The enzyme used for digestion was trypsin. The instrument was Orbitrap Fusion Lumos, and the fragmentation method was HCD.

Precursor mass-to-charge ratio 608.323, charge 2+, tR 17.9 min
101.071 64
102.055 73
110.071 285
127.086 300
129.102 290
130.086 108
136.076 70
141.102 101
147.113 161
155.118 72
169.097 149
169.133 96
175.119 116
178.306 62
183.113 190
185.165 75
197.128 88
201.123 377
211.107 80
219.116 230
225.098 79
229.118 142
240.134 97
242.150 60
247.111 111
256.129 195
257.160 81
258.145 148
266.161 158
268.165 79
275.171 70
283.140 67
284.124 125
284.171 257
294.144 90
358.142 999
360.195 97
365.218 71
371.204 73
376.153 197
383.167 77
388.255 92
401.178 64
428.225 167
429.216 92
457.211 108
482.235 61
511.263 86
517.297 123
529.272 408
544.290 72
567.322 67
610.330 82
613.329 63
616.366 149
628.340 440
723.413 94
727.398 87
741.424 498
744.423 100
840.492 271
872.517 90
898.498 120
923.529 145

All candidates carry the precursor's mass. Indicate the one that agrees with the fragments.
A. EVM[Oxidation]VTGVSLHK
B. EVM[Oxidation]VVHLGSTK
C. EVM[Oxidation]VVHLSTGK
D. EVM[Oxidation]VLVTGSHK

Candidate D, EVM[Oxidation]VLVTGSHK.

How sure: 0.99
Labelled peaks:
m/z 102.055: a1
m/z 110.071: imm. H
m/z 129.102: y1-H2O
m/z 130.086: y1-NH3
m/z 147.113: y1
m/z 201.123: a2
m/z 211.107: b2-H2O
m/z 219.116: int(VM[Oxidation]-CO)
m/z 225.098: int(SH)
m/z 229.118: b2
m/z 240.134: int(VTG-H2O)
m/z 247.111: int(VM[Oxidation])
m/z 258.145: int(VTG)
m/z 266.161: y2-H2O
m/z 284.171: y2
m/z 358.142: b3-H2O
m/z 360.195: int(M[Oxidation]VL)
m/z 371.204: y3
m/z 376.153: b3
m/z 383.167: int(TGSH)
m/z 428.225: y4
m/z 457.211: b4-H2O
m/z 511.263: y5-H2O
m/z 529.272: y5
m/z 610.330: y6-H2O
m/z 628.340: y6
m/z 723.413: y7-H2O
m/z 741.424: y7
m/z 840.492: y8
m/z 923.529: y9-CH4SO